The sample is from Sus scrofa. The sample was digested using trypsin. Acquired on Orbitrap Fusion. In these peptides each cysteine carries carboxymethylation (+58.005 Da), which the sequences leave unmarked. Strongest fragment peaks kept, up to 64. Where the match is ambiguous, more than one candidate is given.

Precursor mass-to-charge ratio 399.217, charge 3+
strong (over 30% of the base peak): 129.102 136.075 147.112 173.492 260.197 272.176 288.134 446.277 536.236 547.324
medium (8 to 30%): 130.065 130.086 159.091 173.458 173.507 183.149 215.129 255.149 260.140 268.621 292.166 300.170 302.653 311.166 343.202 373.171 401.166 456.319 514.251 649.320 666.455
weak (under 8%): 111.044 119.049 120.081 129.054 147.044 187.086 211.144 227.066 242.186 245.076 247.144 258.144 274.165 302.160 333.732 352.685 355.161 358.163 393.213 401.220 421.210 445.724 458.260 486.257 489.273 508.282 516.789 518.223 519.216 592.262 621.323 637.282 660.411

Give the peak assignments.
- y1-H2O, 129.102
- y1-NH3, 130.086
- imm(Y), 136.075
- y1, 147.112
- imm(W), 159.091
- y3-NH3^2, 215.129
- ED-H2O internal, 227.066
- y2-H2O, 242.186
- ED internal, 245.076
- KE internal, 258.144
- TW-CO internal, 260.140
- y2, 260.197
- b4^2, 268.621
- WL-CO internal, 272.176
- y4^2, 274.165
- TW internal, 288.134
- b2, 292.166
- WL internal, 300.170
- KED-H2O internal, 355.161
- EDL internal, 358.163
- KED internal, 373.171
- p-H2O^3, 393.213
- LTW internal, 401.220
- b3, 421.210
- y3, 446.277
- KEDL internal, 486.257
- y8-NH3^2, 508.282
- y8^2, 516.789
- b4-H2O, 518.223
- b4, 536.236
- y4, 547.324
- a5, 621.323
- b5, 649.320
- y5, 660.411

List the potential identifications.
YKEDLTWLK - very strong, 99%

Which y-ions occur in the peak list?
y1, y2, y3, y4, y5 and y8.

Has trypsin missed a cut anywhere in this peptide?
1, on the C-terminal side of K2.

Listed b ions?
b2, b3, b4 and b5.

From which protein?
Nebulin isoform 3 (A0A481BBQ7), residues 5309 to 5317 (not unique: other genes encoding it, 83).